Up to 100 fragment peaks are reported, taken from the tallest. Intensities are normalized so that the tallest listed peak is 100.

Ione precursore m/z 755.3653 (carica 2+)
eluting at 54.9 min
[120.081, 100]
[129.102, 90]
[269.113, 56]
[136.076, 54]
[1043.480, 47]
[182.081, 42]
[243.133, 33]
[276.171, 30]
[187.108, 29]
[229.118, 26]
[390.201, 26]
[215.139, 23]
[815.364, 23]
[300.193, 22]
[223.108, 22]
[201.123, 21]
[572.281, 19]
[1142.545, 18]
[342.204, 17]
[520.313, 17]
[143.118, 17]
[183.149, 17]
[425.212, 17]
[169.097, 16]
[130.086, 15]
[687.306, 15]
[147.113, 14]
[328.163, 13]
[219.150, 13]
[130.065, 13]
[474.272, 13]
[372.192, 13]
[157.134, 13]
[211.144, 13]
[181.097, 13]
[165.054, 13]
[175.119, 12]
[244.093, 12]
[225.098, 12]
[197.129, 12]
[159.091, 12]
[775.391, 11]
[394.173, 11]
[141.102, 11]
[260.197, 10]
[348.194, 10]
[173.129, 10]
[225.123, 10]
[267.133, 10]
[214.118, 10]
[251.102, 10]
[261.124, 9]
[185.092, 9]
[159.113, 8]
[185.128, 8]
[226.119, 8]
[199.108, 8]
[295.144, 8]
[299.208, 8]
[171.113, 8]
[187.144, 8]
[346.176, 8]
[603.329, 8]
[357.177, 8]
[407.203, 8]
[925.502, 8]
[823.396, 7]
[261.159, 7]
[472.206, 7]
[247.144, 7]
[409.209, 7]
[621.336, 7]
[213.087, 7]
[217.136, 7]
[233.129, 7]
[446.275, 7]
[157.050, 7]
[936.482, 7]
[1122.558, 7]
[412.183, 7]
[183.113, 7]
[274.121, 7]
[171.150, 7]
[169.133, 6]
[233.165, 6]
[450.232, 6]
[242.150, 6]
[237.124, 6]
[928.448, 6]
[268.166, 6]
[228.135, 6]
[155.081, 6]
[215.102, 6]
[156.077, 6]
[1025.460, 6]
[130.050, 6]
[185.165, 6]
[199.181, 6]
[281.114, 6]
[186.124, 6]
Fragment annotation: 120.081 -> imm. F, 269.113 -> y2, 136.076 -> imm. Y, 1043.480 -> b9, 182.081 -> y1, 815.364 -> b7, 572.281 -> b5, 1142.545 -> b10, 425.212 -> b4, 687.306 -> b6, 225.098 -> b2, 348.194 -> int(SIF), 251.102 -> y2-H2O, 357.177 -> int(DQL), 407.203 -> b4-H2O, 472.206 -> int(DQLD), 928.448 -> b8, 1025.460 -> b9-H2O
First choice: HSSIFDQLDVVSY
Confidence in the match: 0.99
Alternatives: none in contention
Calculated mass: 1508.7147 Da; Backbone bonds with an ion: 10 of 12; Taxon: Mus musculus; Measured neutral mass: 1508.716 Da; Termini: one end was not made by the enzyme; Stretches of unproven order: H1-S2, S3-I4

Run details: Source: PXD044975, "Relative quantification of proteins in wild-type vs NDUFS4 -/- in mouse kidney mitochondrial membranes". Species: Mus musculus. Recorded for this sample: material: kidney mitochondrial membranes; genotype: Ndufs4 knockout (-/-); health: Leigh syndrome model; time: age 4-5 weeks. The enzyme used for digestion was trypsin. Spectra were recorded on Q Exactive HF using HCD fragmentation.